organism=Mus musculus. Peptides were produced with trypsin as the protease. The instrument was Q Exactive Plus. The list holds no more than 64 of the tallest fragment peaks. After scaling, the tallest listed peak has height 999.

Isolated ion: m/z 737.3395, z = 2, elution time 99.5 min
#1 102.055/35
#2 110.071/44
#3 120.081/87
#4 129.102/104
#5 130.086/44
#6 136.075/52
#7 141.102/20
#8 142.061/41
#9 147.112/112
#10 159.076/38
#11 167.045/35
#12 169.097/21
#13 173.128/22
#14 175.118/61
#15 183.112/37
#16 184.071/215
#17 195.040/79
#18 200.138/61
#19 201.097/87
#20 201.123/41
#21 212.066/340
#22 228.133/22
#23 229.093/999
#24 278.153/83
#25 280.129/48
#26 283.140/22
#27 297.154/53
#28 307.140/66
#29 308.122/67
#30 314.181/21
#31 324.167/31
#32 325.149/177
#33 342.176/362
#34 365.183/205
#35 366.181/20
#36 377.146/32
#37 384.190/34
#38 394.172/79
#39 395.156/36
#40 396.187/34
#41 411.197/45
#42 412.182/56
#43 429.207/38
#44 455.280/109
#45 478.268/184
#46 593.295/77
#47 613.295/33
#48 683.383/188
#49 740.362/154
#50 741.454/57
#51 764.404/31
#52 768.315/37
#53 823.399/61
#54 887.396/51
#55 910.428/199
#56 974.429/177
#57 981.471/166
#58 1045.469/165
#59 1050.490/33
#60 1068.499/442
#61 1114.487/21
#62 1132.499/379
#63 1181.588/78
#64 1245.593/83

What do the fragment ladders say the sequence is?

From precursor m/z 737.3395 and charge 2+, the neutral mass comes to 1472.664 Da.

From a start of water plus a proton (19.018), the y ions read from the C-terminal end:
y1 147.112: +128.094 = K
y2 278.153: +131.041 = M
y3 365.183: +87.030 = S
y4 478.268: +113.085 = L/I
y5 593.295: +115.027 = D
y6 740.362: +147.067 = F
y7 887.396: +147.034 = M(+15.99)
y8 974.429: +87.033 = S
y9 1045.469: +71.040 = A
y10 1132.499: +87.030 = S
y11 1245.593: +113.094 = L/I
MH+ - last y ion: 228.08 = a gap that may be M + P, or N + N (this step gives no order)

In the b series, reading runs from the N-terminus and begins at a proton (1.007):
b2 229.093: +228.086 = a gap that may be M + P, or N + N (this step gives no order)
b3 342.176: +113.083 = L/I
b4 429.207: +87.031 = S

Result: [gap 228.086]LSASM[+15.9949]FDLSMK, incomplete where a mass is shown. Any L could be I.

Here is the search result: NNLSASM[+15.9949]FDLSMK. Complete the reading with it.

NN accounts for the 228.086 gap (calc. 228.086).
Its calculated mass is 1472.664 Da, and the precursor gives 1472.664.

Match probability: 99%
Ion assignments:
immonium F: 120.081
y1-H2O: 129.102
y1-NH3: 130.086
y1: 147.112
int(SA): 159.076
int(LS-CO): 173.128
int(LS-H2O): 183.112
int(NL-CO): 200.138
a2: 201.097
int(LS): 201.123
b2-NH3: 212.066
int(NL): 228.133
b2: 229.093
y2: 278.153
a3: 314.181
b3-H2O: 324.167
b3-NH3: 325.149
b3: 342.176
y3: 365.183
b4-H2O: 411.197
b4-NH3: 412.182
b4: 429.207
y4: 478.268
y5: 593.295
y6: 740.362
y7-CH4SO: 823.399
y7: 887.396
y8-CH4SO: 910.428
y8: 974.429
y9-CH4SO: 981.471
y9: 1045.469
y10-CH4SO: 1068.499
y10-H2O: 1114.487
y10: 1132.499
y11-CH4SO: 1181.588
y11: 1245.593